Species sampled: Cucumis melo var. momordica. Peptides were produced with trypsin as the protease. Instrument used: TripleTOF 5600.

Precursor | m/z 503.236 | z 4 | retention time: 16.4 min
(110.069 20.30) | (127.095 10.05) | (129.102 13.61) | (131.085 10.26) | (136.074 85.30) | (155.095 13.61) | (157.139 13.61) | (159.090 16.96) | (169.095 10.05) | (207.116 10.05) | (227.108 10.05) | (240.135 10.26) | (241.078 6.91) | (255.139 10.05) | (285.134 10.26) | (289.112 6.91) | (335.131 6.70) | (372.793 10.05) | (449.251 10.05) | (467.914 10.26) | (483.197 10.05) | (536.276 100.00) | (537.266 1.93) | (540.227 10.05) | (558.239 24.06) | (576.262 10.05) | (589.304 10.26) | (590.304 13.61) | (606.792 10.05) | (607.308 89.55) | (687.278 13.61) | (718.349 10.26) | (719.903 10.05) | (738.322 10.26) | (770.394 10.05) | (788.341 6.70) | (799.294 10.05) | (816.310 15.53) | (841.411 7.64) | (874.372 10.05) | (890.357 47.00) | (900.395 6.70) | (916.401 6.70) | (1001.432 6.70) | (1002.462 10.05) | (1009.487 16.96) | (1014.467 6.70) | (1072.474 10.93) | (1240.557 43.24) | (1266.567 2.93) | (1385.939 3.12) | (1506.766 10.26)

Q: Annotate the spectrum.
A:
| m/z | ion |
|---|---|
| 536.276 | y5+ |
| 607.308 | y6+ |
| 841.411 | y8+ |
| 1009.487 | y10+ |
| 285.134 | b2+ |
| 558.239 | b5+ |
| 687.278 | b6+ |
| 816.310 | b7+ |
| 1001.432 | b9+ |
| 1240.557 | b12+ |
| 129.102 | y1-H2O+ |
| 589.304 | y6-H2O+ |
| 718.349 | y14-NH3++ |
| 540.227 | b5-H2O+ |
| 335.131 | b6-H2O++ |
| 576.262 | b11-H2O++ |
| 240.135 | internal-PAA |
| 110.069 | immonium H |
| 136.074 | immonium Y |

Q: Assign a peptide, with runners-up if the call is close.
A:
1) HFEGSEEGKPAAYASSNTK | 99%

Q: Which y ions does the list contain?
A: y5, y6, y8 and y10.

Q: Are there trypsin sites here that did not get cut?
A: No missed sites.

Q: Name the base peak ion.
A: m/z 536.276 is labelled y5+, which refers to the last 5 residues (SSNTK), charge 1+.